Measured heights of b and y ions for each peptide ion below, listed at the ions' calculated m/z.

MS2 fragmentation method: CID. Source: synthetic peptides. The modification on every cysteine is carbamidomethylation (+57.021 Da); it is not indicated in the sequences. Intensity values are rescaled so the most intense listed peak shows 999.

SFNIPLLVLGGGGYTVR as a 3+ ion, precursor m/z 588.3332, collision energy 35
175.119	53 <y1>
235.108	53 <b2>
269.653	32 <y4^2>
274.187	96 <y2>
298.164	32 <y5^2>
326.674	32 <y6^2>
349.151	74 <b3>
355.185	64 <y7^2>
375.235	170 <y3>
383.696	106 <y8^2>
440.238	648 <y9^2>
462.235	330 <b4>
489.772	276 <y10^2>
538.298	213 <y4>
546.314	96 <y11^2>
559.287	138 <b5>
595.320	213 <y5>
602.856	32 <y12^2>
651.382	510 <y13^2>
652.341	351 <y6>
672.372	74 <b6>
707.924	128 <y14^2>
709.363	531 <y7>
764.946	202 <y15^2>
766.384	999 <y8>
785.456	234 <b7>
838.480	42 <y16^2>
879.468	85 <y9>
884.524	574 <b8>
978.537	128 <y10>
997.608	42 <b9>
1054.630	21 <b10>

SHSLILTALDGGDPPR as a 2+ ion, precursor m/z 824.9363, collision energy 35
272.172	20 <y2>
312.130	30 <b3>
369.224	769 <y3>
425.214	50 <b4>
468.779	30 <b9^2>
484.251	40 <y4>
538.298	210 <b5>
541.273	40 <y5>
556.291	30 <y11^2>
598.294	270 <y6>
651.382	280 <b6>
669.375	40 <y13^2>
689.354	110 <b14^2>
713.321	320 <y7>
752.430	220 <b7>
781.420	180 <y15^2>
897.442	260 <y9>
936.551	350 <b9>
998.490	420 <y10>
1051.578	230 <b10>
1108.600	40 <b11>
1111.574	519 <y11>
1165.621	50 <b12>
1224.658	180 <y12>
1280.648	999 <b13>
1337.742	70 <y13>
1424.774	160 <y14>
1474.754	40 <b15>

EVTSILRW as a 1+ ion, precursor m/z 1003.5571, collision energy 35
330.166	20 <b3>
361.198	40 <y2>
417.198	30 <b4>
474.282	30 <y3>
530.282	70 <b5>
587.366	50 <y4>
643.366	40 <b6>
674.398	70 <y5>
775.446	60 <y6>
799.467	999 <b7>
874.515	709 <y7>

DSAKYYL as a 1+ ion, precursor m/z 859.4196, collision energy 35
274.103	20 <b3>
402.198	200 <b4>
565.262	779 <b5>
586.324	90 <y4>
657.361	80 <y5>
728.325	999 <b6>
744.393	240 <y6>

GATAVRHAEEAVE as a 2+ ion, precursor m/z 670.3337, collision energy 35
447.209	40 <y4>
511.754	170 <b10^2>
547.273	999 <b11^2>
555.781	20 <y10^2>
556.320	40 <b6>
596.807	609 <b12^2>
606.304	20 <y11^2>
647.288	20 <y6>
693.379	20 <b7>
764.416	40 <b8>
784.347	10 <y7>
893.459	40 <b9>
940.448	20 <y8>
1022.501	20 <b10>
1093.538	30 <b11>

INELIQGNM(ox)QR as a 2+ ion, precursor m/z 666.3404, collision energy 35
228.134	50 <b2>
303.178	60 <y2>
357.177	250 <b3>
375.172	10 <y6^2>
431.714	20 <y7^2>
450.213	90 <y3>
470.261	370 <b4>
488.256	20 <y8^2>
552.777	110 <y9^2>
564.256	120 <y4>
583.345	300 <b5>
609.798	60 <y10^2>
621.277	759 <y5>
711.404	240 <b6>
749.336	999 <y6>
768.425	40 <b7>
862.420	440 <y7>
882.468	40 <b8>
975.504	160 <y8>
1029.503	40 <b9>
1104.547	80 <y9>
1157.562	40 <b10>

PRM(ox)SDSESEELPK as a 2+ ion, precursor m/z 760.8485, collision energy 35
244.166	333 <y2>
357.250	111 <y3>
486.292	222 <y4>
582.727	278 <b10^2>
603.255	444 <b5>
639.269	166 <b11^2>
702.367	166 <y6>
712.322	55 <y12^2>
819.330	111 <b7>
918.441	500 <y8>
1035.405	166 <b9>
1164.447	278 <b10>
1277.531	999 <b11>

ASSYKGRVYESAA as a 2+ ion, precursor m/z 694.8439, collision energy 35
248.124	20 <y3>
375.698	30 <b7^2>
377.167	20 <y4>
409.172	30 <b4>
425.233	10 <b8^2>
426.714	20 <y8^2>
490.762	80 <y9^2>
506.764	60 <b9^2>
537.267	30 <b5>
540.230	70 <y5>
571.285	679 <b10^2>
572.293	190 <y10^2>
594.288	50 <b6>
614.801	470 <b11^2>
615.809	290 <y11^2>
639.298	60 <y6>
650.320	999 <b12^2>
659.325	370 <y12^2>
750.389	100 <b7>
795.400	30 <y7>
849.458	160 <b8>
852.421	619 <y8>
980.516	170 <y9>
1012.521	160 <b9>
1141.564	190 <b10>
1143.579	90 <y10>
1228.596	30 <b11>
1230.611	40 <y11>

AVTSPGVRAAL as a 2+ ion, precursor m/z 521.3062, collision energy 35
171.113	129 <b2>
203.139	165 <y2>
272.160	106 <b3>
293.687	12 <y6^2>
342.214	435 <y7^2>
359.193	118 <b4>
385.730	71 <y8^2>
420.240	35 <b9^2>
430.277	129 <y4>
436.253	635 <y9^2>
456.245	552 <b5>
485.788	82 <y10^2>
513.267	482 <b6>
529.346	24 <y5>
586.367	94 <y6>
612.335	71 <b7>
683.420	999 <y7>
768.436	35 <b8>
770.452	329 <y8>
839.473	364 <b9>
871.500	353 <y9>
910.510	71 <b10>